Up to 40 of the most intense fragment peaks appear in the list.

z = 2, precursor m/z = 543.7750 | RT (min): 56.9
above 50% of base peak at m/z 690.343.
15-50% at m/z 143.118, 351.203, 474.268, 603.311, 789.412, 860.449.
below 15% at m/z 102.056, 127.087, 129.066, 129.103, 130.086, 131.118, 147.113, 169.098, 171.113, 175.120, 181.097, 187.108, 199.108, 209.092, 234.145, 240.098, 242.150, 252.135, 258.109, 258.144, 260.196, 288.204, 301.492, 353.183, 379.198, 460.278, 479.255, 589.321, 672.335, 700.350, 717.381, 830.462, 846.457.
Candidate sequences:
#1 EPAVSEGELR | almost certain, 99%
Mods: none | Molecular formula: C45H75N13O18 | Theoretical neutral mass: 1085.5353 Da | Matched intensity: 68% | Cleavages seen: 8 of 9 | Precursor neutral mass: 1085.535 Da | Order taken from the database: G7-E8
Explained peaks: 102.06 a1; 143.12 internal-AV-CO; 169.10 internal-PA; 171.11 internal-AV; 175.12 y1; 187.11 internal-VS; 199.11 a2; 209.09 b2-H2O; 258.14 internal-AVS; 288.20 y2; 379.20 b4-H2O; 474.27 y4; 479.26 y9++; 603.31 y5; 672.34 y6-H2O; 690.34 y6; 789.41 y7; 860.45 y8

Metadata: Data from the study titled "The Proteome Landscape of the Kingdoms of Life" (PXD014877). Sample details: organism: Gallus gallus; fraction: high-pH fraction 7. Protease used: trypsin. The measurements used Q Exactive as the mass spectrometer and HCD for fragmentation.